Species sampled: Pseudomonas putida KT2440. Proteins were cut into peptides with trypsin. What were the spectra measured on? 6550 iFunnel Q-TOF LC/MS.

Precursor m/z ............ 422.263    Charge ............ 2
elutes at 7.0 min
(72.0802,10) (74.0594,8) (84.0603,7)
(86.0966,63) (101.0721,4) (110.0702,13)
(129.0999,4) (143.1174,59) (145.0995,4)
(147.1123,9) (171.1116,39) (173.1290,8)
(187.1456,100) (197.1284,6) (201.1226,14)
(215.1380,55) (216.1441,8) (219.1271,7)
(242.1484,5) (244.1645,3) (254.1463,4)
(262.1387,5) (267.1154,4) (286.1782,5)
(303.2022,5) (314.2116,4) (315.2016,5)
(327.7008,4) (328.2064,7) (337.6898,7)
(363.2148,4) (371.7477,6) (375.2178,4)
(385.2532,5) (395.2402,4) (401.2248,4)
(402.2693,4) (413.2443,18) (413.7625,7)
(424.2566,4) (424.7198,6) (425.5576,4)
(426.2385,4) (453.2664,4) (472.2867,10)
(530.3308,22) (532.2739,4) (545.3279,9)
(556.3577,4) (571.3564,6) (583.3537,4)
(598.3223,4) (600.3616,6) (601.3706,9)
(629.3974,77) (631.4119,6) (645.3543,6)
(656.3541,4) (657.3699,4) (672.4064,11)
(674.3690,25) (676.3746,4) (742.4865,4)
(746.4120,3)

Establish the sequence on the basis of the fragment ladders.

For precursor m/z 422.263 and charge 2+: neutral mass 842.511 Da.

For the y series, read from the C-terminus and start from water plus a proton (19.018):
y1 147.1123: +128.0945 = K
y? 303.2022: +156.0899 = tentatively R, or G + V, order unknown
y? 402.2693: +99.0671 = V
y? 530.3308: +128.0615 = Q
y? 629.3974: +99.0666 = V
y? 742.4865: +113.0891 = L/I
Whole peptide (MH+) minus the last y ion: 101.03 = T

b series, N-terminal end first, starting from the mass of a proton (1.007):
b2 215.1380: +214.1307 = tentatively L/I + T, order unknown
b3 314.2116: +99.0736 = V

These singly charged ions give only part of the sequence: TLVQV<156.0899>K. Any L could be I.

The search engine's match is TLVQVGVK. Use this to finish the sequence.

GV weighs 156.090, for the gap of 156.0899.
Calculated mass 842.523 Da; observed 842.511 Da.

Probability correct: 99%
Fragment matches: 72.0802 = imm V; 74.0594 = a1; 86.0966 = imm L/I; 101.0721 = imm Q; 147.1123 = y1; 187.1456 = a2; 197.1284 = b2-H2O; 215.1380 = b2; 286.1782 = y3-NH3; 303.2022 = y3; 314.2116 = b3; 315.2016 = y6^2; 371.7477 = y7^2; 402.2693 = y4; 413.7625 = precursor-NH3^2; 424.2566 = b4-H2O; 530.3308 = y5; 629.3974 = y6; 742.4865 = y7
Likely interfering peptide: VATVSLPR (2+), giving 171.1116 = b2; 385.2532 = y3; 472.2867 = y4; 571.3564 = y5; 672.4064 = y6